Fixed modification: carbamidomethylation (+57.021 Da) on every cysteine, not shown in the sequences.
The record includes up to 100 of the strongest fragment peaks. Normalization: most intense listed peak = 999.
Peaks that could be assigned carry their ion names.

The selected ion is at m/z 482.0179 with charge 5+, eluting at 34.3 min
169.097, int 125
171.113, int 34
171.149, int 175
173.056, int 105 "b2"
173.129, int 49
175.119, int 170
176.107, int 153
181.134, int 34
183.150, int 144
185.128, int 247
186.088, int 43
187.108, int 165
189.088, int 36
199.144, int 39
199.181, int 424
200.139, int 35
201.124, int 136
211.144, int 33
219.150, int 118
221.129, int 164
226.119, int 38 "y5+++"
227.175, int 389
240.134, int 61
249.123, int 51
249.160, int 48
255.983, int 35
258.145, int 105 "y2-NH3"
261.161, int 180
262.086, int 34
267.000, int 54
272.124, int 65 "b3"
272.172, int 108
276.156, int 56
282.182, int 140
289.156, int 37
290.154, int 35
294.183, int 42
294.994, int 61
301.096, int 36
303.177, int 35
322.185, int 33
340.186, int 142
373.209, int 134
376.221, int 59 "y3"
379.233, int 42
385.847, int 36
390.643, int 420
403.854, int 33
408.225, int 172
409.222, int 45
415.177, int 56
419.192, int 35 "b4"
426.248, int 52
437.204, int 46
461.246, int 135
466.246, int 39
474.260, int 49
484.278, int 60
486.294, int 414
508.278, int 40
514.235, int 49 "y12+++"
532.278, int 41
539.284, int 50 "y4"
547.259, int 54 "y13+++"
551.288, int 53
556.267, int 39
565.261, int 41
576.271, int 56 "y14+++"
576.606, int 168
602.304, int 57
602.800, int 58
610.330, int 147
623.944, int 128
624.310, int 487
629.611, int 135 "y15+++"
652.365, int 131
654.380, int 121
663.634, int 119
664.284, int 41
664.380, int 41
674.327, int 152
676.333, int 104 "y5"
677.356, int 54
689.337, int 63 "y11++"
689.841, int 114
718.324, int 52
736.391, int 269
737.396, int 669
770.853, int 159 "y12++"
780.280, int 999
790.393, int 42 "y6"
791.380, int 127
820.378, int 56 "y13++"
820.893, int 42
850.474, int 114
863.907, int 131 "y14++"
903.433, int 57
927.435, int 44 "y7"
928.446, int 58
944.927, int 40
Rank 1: GDVFTCSVM(+31.99)HEALHNHYTQK
Estimated probability: 0.40
Also possible: anything else [0.60]
Observed mass: 2405.053 Da

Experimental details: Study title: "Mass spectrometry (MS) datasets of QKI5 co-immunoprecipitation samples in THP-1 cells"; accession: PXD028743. Taxonomy: Homo sapiens. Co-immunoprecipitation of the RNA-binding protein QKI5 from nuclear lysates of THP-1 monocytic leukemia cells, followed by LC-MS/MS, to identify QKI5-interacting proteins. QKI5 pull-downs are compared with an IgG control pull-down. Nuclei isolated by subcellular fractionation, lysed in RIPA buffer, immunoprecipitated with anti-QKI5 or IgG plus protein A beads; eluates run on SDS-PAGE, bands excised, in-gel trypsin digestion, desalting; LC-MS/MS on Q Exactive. Sample details: strain: THP-1; material: nuclear lysate; treatment: anti-QKI5 immunoprecipitation. Proteolysis: trypsin. Mass spectrometer Q Exactive, fragmentation HCD.